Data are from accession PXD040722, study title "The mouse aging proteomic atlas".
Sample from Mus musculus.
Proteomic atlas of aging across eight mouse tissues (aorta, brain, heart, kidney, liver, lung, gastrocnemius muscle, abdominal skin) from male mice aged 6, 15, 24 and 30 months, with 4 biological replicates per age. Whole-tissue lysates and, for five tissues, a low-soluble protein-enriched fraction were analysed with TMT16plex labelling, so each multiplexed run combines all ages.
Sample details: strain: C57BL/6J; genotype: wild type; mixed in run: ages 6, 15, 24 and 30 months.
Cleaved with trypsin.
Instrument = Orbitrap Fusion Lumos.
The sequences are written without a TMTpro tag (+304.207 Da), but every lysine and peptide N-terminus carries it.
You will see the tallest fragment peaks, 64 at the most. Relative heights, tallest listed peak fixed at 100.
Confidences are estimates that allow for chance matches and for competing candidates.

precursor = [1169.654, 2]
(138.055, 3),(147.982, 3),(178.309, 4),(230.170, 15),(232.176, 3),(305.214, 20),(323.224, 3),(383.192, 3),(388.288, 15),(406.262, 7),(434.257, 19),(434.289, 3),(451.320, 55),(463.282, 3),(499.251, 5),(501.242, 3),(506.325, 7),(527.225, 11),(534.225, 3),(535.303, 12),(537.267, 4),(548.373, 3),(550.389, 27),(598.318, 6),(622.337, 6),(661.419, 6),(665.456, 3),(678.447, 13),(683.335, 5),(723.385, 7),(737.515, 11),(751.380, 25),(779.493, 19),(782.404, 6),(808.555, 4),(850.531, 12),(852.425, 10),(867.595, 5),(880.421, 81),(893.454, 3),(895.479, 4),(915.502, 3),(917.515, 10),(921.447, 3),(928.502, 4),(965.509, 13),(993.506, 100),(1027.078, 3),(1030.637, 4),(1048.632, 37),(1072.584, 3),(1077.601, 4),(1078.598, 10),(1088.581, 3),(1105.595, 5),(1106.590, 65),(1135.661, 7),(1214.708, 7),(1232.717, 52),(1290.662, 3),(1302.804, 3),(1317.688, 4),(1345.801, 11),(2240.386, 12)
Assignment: ETSEELLPSPTATQVK (confidence 0.99)
Calculated monoisotopic mass: 2337.2925 Da; Explained intensity: 78%; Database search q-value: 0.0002; Protein: NADH dehydrogenase [ubiquinone] 1 alpha subcomplex assembly factor 2 (Ndufaf2, Q59J78); Residues: 114-129; Organism: Mus musculus; Order not fixed by the main ion series: P10-T11
Explained peaks: cleaved tag (305.214), internal PSPT (383.192), a(1) (406.262), b(1) (434.257), y(1)-17 (434.289), y(1) (451.320), internal PTATQ (499.251), b(2) (535.303), y(2) (550.389), internal PTATQV (598.318), b(3) (622.337), y(3)-17 (661.419), y(3) (678.447), a(4) (723.385), b(4) (751.380), y(4) (779.493), y(5) (850.531), a(5) (852.425), b(5) (880.421), a(6) (965.509), b(6) (993.506), y(7) (1048.632), a(7) (1078.598), b(7)-18 (1088.581), b(7) (1106.590), y(8) (1135.661), y(9)-18 (1214.708), y(9) (1232.717), y(10) (1345.801)